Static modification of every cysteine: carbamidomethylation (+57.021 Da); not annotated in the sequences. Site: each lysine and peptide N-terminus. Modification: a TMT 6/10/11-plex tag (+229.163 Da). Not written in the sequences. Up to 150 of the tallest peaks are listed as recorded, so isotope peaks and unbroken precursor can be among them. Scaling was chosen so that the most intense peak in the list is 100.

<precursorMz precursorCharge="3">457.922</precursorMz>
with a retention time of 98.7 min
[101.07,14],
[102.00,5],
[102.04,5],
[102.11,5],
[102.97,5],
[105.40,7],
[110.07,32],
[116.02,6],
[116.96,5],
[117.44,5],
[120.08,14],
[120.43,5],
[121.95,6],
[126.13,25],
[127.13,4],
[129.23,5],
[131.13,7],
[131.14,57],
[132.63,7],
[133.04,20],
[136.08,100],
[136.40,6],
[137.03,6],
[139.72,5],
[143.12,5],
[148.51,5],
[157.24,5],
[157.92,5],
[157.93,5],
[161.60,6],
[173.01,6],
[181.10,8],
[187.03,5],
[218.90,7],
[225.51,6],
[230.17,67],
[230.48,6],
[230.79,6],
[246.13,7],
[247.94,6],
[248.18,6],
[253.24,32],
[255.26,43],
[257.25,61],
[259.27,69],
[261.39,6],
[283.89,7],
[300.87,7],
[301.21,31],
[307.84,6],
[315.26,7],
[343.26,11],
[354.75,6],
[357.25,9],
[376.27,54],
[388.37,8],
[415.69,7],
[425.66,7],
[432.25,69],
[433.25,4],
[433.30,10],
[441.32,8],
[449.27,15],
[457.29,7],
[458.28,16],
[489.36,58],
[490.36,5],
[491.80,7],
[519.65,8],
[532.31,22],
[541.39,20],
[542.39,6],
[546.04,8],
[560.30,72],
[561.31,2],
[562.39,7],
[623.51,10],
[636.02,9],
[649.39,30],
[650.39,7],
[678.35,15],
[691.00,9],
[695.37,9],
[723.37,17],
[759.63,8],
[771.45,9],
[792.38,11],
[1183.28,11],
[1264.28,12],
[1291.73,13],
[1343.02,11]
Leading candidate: AMQYCIK (prob. 0.99)
Mods: only the fixed ones
Formula: C55[13C]8H104N12[15N]2O15S2
Monoisotopic mass: 1370.7456 Da
Bonds covered: 6 of 6
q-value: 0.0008
Protein: Actin-modulator (MGAL_10B002664, A0A8B6D0L8)
Protein positions: 220-226
Protein's organism: Mytilus galloprovincialis
Observed mass: 1370.744 Da
Order not shown by the fragments: none
Fragment ions:
* 376.27 = y1 +K
* 489.36 = y2 +I
* 649.39 = y3 +C
* 301.21 = b1 +A
* 432.25 = b2 +M
* 560.30 = b3 +Q
* 723.37 = b4 +Y
* 532.31 = a3
* 695.37 = a4
* 101.07 = immonium Q
* 133.04 = immonium C(cam)
* 136.08 = immonium Y
* 230.17 = intact tag
* 126.13 = reporter ion
* 127.13 = reporter ion
* 131.14 = reporter ion
* 433.25 = b2 M+1
* 490.36 = y2 M+1
* 561.31 = b3 M+1
* 650.39 = y3 M+1

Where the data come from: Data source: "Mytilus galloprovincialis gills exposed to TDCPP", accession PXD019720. The sample was obtained from Mytilus galloprovincialis. Sample details: run type: fraction series; material: gills; mixed conditions: control, solvent control (acetone) and TDCPP 10 µg/L at 7 and 28 days; extract: high pH reversed-phase peptide fraction; fraction: fraction 6. Proteins were proteolysed with trypsin. Instrument for these spectra: LTQ Orbitrap Elite.